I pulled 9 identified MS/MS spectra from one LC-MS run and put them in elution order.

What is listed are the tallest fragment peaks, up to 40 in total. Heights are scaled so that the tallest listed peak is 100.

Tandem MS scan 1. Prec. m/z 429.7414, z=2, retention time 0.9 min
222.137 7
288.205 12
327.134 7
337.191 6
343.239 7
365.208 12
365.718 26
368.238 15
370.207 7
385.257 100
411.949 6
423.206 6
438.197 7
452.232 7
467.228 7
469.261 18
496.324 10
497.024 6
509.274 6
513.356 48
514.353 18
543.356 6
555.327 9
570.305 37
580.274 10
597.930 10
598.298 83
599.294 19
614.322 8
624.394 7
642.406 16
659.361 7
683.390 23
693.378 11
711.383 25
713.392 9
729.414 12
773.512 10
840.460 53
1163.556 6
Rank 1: ESEKPLR [high]
Monoisotopic mass: 857.4607 Da; Error: +8.8 ppm; Backbone bonds with an ion: 5 of 6; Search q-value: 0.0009
Fragment assignments:
- y2+, 288.205
- y3+, 385.257
- y4+, 513.356
- y5+, 642.406
- y6+, 729.414
- y3-NH3+, 368.238
- y4-NH3+, 496.324
- y5-H2O+, 624.394

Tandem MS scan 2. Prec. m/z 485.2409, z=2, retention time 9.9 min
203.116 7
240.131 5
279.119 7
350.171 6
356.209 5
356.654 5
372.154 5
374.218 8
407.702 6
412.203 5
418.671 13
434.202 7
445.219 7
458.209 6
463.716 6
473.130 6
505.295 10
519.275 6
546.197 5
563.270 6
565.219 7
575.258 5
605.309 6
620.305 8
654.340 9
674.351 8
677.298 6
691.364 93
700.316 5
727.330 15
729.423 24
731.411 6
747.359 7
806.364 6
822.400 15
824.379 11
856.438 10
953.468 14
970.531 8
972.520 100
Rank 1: FMADKETK [fairly high]
Monoisotopic mass: 968.4637 Da; Error: +3.6 ppm; Backbone bonds with an ion: 3 of 7; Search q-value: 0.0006
Fragment assignments:
- y4+, 505.295
- y6+, 691.364
- y7+, 822.400
- b2+, 279.119
- b5-H2O+, 575.258

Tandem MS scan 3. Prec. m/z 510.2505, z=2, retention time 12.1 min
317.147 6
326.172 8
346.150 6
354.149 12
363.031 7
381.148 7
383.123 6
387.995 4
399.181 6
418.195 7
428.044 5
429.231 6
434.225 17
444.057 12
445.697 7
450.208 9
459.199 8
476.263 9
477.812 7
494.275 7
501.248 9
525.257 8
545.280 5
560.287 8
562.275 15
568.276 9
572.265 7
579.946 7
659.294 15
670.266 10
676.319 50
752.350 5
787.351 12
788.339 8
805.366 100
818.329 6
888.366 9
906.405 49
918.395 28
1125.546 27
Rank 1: LTENQAGMR [high]
Monoisotopic mass: 1018.4866 Da; Error: -0.1 ppm; Backbone bonds with an ion: 5 of 8; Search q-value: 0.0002
Fragment assignments:
- y4+, 434.225
- y5+, 562.275
- y6+, 676.319
- y7+, 805.366
- y8+, 906.405
- y3-NH3+, 346.150
- y6-NH3+, 659.294
- y7-H2O+, 787.351
- y7-NH3+, 788.339
- b3-H2O+, 326.172
- b5-H2O+, 568.276
- prec-H2O++, 501.248

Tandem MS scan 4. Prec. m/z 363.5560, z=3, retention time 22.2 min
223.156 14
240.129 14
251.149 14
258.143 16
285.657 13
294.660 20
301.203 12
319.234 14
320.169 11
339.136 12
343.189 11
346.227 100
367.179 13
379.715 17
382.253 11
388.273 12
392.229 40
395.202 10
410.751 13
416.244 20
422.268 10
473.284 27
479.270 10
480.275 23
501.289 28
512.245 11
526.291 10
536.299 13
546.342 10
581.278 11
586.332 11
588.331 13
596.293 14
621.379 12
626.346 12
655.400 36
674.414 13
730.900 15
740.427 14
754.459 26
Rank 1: HILHSLGIAK [fairly high]
Monoisotopic mass: 1087.6502 Da; Error: -3.7 ppm; Backbone bonds with an ion: 4 of 9; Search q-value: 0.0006
Fragment assignments:
- b2+, 251.149
- b4+, 501.289
- b5+, 588.331
- b7++, 379.715
- y8-H2O++, 410.751
- b3-H2O+, 346.227
- b5-H2O++, 285.657
- b7-H2O+, 740.427
- a2+, 223.156
- SLG internal, 258.143
- HSLG internal, 395.202

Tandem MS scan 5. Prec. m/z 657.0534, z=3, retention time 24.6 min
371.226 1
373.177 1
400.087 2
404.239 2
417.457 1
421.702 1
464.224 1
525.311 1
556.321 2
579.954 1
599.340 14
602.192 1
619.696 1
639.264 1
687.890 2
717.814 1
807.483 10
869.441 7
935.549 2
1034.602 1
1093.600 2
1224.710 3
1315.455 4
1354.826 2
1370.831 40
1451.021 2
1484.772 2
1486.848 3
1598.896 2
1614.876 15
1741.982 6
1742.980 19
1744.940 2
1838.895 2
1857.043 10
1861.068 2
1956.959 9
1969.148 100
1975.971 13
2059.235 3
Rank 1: ILKEDPPLQKPEHAILK [fairly high]
Monoisotopic mass: 1968.1408 Da; Error: -1.2 ppm; Backbone bonds with an ion: 5 of 16; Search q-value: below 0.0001
Fragment assignments:
- y7+, 807.483
- y7++, 404.239
- y8+, 935.549
- y12+, 1370.831
- y14+, 1614.876
- y15+, 1742.980
- b5+, 599.340
- b9+, 1034.602
- prec+, 1969.148
- LKE internal, 371.226

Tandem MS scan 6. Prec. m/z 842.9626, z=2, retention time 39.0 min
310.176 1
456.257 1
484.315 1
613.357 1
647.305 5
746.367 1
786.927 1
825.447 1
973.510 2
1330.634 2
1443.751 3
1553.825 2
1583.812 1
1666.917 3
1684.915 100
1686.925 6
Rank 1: LKLEEVNLVSSYYK [fairly high]
Monoisotopic mass: 1683.9083 Da; Error: +1.4 ppm; Backbone bonds with an ion: 8 of 13; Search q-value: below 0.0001
Fragment assignments:
- y2+, 310.176
- y5+, 647.305
- y6+, 746.367
- y8+, 973.510
- y11+, 1330.634
- y12+, 1443.751
- b4+, 484.315
- b5+, 613.357
- y13-H2O+, 1553.825
- prec+, 1684.915

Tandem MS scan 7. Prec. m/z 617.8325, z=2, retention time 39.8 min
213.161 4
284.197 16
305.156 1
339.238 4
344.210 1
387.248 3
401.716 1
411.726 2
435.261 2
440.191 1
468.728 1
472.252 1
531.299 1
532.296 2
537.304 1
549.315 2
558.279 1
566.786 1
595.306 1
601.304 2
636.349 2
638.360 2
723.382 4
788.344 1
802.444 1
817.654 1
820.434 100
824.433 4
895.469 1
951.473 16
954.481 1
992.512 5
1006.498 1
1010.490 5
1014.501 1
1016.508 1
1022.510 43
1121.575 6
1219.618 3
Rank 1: IVAMPSSNLFR [high]
Monoisotopic mass: 1233.6540 Da; Error: -2.9 ppm; Backbone bonds with an ion: 7 of 10; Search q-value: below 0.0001
Fragment assignments:
- y4+, 549.315
- y5+, 636.349
- y6+, 723.382
- y7+, 820.434
- y8+, 951.473
- y9+, 1022.510
- y10+, 1121.575
- b2+, 213.161
- b3+, 284.197
- y4-NH3+, 532.296
- y7-H2O++, 401.716
- b9-H2O+, 895.469

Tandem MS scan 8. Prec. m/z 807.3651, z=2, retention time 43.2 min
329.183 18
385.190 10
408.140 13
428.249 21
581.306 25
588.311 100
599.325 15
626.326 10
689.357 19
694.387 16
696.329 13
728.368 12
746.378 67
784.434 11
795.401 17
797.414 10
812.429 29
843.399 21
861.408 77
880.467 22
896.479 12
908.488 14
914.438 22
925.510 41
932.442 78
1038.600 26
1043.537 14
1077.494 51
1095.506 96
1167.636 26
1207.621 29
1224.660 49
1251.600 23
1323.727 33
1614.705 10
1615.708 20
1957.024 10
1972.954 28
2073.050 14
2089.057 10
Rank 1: YEDYYWIGVSYR [fairly high]
Monoisotopic mass: 1612.7198 Da; Error: -2.6 ppm; Backbone bonds with an ion: 5 of 11; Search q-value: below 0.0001
Fragment assignments:
- y5+, 581.306
- y6+, 694.387
- y7+, 880.467
- y8+, 1043.537
- b3+, 408.140
Another precursor seems to contribute: NTLVNGGGVILEGVYADGTPNTTR, charge 3, m/z 806.75; its peaks: b3+ 329.183, b4+ 428.249, y5+ 588.311, y6+ 689.357, y7+ 746.378, b9+ 812.429, y8+ 861.408, b10+ 925.510, y9+ 932.442, b11+ 1038.600, y10+ 1095.506, b12+ 1167.636, b13+ 1224.660, y12+ 1251.600, b14+ 1323.727

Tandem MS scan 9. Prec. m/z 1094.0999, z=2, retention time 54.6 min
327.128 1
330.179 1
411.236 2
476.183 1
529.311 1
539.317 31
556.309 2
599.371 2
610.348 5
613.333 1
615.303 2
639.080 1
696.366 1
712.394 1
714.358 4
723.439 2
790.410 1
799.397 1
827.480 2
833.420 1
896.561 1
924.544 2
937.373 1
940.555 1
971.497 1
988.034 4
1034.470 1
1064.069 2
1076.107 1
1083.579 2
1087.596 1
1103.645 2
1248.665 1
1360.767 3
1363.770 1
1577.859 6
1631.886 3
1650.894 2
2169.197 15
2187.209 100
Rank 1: LVTNQGTILYDFVIAPPTPK [fairly high]
Monoisotopic mass: 2186.1987 Da; Error: -6.2 ppm; Backbone bonds with an ion: 8 of 19; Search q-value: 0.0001
Fragment assignments:
- y5+, 539.317
- y6+, 610.348
- y7+, 723.439
- y12+, 1360.767
- y15+, 1631.886
- y18++, 988.034
- b5+, 556.309
- b6+, 613.333
- b9+, 940.555
- b14+, 1577.859
- b7-H2O+, 696.366
- prec+, 2187.209

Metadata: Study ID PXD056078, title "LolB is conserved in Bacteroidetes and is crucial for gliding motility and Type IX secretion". This sample is of Flavobacterium johnsoniae origin. The protein sample was treated with trypsin for digestion. For these measurements the instrument was timsTOF Pro.